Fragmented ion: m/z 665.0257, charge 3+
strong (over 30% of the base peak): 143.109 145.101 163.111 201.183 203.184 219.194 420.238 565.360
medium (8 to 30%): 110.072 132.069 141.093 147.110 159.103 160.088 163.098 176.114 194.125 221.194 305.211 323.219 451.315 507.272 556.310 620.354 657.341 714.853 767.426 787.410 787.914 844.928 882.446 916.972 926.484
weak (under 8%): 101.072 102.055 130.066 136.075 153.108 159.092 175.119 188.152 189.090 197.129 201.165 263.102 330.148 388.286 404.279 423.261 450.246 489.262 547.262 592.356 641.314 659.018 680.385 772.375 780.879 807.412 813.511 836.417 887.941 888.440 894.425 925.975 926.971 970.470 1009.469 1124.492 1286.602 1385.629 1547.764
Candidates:
1. (itraq8)-N(deam)SLFDFQRN(deam)NK(itraq8) (99%)
Chemical formula: C74[13C]14H137N23[15N]2O27; Explained intensity: 31%
Explained peaks:
imm. Q: 101.072
tag ion: 305.211
b1+: 420.238
y1+: 451.315
b2-H2O+: 489.262
b2+: 507.272
internal DFQR: 547.262
y6++: 556.310
y2+: 565.360
a3+: 592.356
b3+: 620.354
b8++: 657.341
prec-H2O+++: 659.018
y3+: 680.385
b9++: 714.853
b4+: 767.426
y10++: 787.410
y10++ isotope: 787.914
b5+: 882.446

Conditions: The study asks how obesity changes the protein cargo of circulating small extracellular vesicles (sEVs) and how this affects breast cancer. Plasma sEVs from C57BL/6 mice fed a high fat diet or a matched control diet (4 female and 4 male each) were profiled by iTRAQ 8-plex quantitative proteomics, with all groups pooled into one labelled mixture. Experimental condition: organism: Mus musculus; strain: C57BL/6; material: circulating small extracellular vesicles from blood; extract: ultracentrifugation-purified small extracellular vesicles, tryptic peptides; diet: control diet and high fat diet samples mixed (iTRAQ). The proteins were cleaved with trypsin. Instrument: Q Exactive.